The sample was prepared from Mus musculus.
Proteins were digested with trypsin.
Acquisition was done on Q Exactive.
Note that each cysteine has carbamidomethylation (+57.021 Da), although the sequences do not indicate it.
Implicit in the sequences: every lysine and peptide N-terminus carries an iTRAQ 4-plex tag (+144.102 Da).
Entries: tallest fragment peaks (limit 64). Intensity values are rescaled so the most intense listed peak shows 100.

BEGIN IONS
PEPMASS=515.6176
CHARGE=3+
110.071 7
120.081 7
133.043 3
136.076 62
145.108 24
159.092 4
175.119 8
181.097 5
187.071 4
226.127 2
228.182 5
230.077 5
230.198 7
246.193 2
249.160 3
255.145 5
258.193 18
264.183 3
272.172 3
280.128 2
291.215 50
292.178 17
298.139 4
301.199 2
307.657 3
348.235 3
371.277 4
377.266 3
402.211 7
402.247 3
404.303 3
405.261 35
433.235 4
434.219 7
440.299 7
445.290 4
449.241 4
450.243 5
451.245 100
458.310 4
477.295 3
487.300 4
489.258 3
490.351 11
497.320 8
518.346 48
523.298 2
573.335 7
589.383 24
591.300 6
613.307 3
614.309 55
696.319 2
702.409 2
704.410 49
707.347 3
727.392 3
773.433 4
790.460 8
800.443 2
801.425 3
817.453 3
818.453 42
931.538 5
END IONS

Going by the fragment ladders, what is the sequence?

Precursor (3+) at m/z 515.6176: neutral mass 1543.831 Da.

Reading the y ions from the C-terminus, with water plus a proton (19.018) as the start:
y1 291.215: +272.197 = K(+144.10)
y2 451.245: +160.030 = C(+57.02)
y3 614.309: +163.064 = Y
y4 727.392: +113.083 = L/I
Last y -> MH+ (whole peptide): 817.45 = an unassigned stretch

b ladder (N-terminus first), start = proton (1.007):
b1 292.178: +291.171 = F with the terminal +144.10
b2 405.261: +113.083 = L/I
b3 518.346: +113.085 = L/I
b4 589.383: +71.037 = A
b5 704.410: +115.027 = D
b6 818.453: +114.043 = N
b7 931.538: +113.085 = L/I
Between the last b ion and the whole peptide (MH+ - H2O): 595.29 = an unassigned stretch

The matching sequence is FLLADNLYCK, which has a calculated mass of 1543.831 Da. The mass differences alone cannot distinguish L from I.

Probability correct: 0.99
Labelled peaks:
451.245 → y2+
136.076 → Y immonium
614.309 → y3+
291.215 → y1+
704.410 → b5+
518.346 → b3+
818.453 → b6+
405.261 → b2+
145.108 → tag ion
589.383 → b4+
292.178 → b1+
490.351 → a3+
790.460 → a6+
434.219 → y2-NH3+
120.081 → F immonium
230.077 → int. DN
931.538 → b7+
433.235 → y2-H2O+
187.071 → int. AD
133.043 → C(cam) immonium
801.425 → b6-NH3+
377.266 → a2+
264.183 → a1+
727.392 → y4+
307.657 → y3++
800.443 → b6-H2O+
226.127 → y2++